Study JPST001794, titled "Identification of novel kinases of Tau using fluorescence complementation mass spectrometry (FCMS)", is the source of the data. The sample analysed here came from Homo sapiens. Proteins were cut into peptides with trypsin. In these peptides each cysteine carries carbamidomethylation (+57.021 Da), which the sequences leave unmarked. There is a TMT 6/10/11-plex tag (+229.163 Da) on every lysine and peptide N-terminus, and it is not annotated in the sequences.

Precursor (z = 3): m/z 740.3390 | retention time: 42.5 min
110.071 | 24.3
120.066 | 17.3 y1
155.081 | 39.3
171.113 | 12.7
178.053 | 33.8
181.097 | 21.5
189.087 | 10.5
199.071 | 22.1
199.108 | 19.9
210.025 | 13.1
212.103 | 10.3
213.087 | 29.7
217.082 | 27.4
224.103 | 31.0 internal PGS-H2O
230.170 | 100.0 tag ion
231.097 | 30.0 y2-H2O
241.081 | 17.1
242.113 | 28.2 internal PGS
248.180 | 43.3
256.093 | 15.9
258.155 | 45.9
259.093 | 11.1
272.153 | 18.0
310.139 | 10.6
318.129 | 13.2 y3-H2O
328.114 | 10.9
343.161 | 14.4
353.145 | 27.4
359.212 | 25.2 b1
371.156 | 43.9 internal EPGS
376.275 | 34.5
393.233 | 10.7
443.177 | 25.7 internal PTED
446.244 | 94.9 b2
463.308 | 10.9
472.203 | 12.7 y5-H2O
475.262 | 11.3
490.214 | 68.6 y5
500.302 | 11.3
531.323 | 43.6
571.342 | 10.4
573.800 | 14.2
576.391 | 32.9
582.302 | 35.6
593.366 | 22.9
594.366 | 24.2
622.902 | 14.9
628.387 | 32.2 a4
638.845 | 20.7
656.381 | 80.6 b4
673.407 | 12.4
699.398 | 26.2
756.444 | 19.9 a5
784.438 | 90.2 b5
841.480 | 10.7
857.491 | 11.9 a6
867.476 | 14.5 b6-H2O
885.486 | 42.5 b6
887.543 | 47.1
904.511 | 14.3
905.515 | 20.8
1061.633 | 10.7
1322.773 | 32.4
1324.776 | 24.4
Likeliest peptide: ESPLQTPTEDGSEEPGSET
Assignment confidence: probable
PTMs: only the fixed ones; Molecular formula: C88[13C]4H144N21[15N]O41; Mass error: -0.5 ppm; Bond coverage: 7 of 18; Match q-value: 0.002; Cleavage: one end was not made by the enzyme; Residues the ladder does not order: P3-L4, P7-E14, P15-E18